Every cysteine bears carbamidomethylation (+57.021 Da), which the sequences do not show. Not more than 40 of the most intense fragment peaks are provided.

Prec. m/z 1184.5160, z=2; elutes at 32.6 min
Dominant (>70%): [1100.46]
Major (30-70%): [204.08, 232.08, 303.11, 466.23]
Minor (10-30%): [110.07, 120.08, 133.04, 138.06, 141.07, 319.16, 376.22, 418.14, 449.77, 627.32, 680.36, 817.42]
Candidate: CAADESAENCDKSLHTLFGDK
Estimated probability: 90%
Could also be: none close
Chemical formula: C96H150N28O38S2 | Monoisotopic mass: 2367.0107 Da | Matched intensity: 60% | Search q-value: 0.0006 | Protein: Albumin (ALB, P35747) | Protein positions: 77-97 | Residues the ladder does not order: C1-A2, E5-L14, T16-L17, G19-K21
Fragment ions:
319.16 → y3
466.23 → y4
680.36 → y6
817.42 → y7
232.08 → b2
303.11 → b3
418.14 → b4
133.04 → a1
204.08 → a2
110.07 → Imm-H
120.08 → Imm-F

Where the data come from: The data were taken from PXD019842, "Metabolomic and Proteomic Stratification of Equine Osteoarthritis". Taxon: Equus caballus. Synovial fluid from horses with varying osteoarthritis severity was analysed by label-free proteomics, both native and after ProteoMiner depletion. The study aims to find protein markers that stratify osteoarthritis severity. Proteins were proteolysed with trypsin. Acquired on Q Exactive.